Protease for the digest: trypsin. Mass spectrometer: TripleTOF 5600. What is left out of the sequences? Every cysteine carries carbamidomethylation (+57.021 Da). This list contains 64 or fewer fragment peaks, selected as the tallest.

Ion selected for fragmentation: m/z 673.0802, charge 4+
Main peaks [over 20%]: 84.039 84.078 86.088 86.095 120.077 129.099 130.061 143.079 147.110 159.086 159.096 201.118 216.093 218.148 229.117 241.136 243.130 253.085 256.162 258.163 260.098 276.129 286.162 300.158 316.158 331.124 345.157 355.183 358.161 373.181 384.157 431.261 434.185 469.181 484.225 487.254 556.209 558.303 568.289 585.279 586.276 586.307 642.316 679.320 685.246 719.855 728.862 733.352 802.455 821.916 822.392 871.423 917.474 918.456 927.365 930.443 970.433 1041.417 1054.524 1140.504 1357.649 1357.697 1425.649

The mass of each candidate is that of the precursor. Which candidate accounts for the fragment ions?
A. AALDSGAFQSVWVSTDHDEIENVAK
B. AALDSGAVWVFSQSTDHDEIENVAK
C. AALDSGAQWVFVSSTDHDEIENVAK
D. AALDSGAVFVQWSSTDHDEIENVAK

A
Count the b and y ions that match: 13 for A, 11 for B, 10 for C and 10 for D.

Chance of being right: 0.99
Annotation: L/I immonium 86.095, y1 147.110, y2 218.148, b3 256.162, internal-ALD 300.158, internal-DSGA 331.124, internal-DEI 358.161, y4 431.261, y10++ 585.279, b7 586.276, y12++ 679.320, y13-H2O++ 719.855, y13++ 728.862, b8 733.352, y15++ 871.423, y8 917.474, b10-H2O 930.443, y9 1054.524, y12 1357.649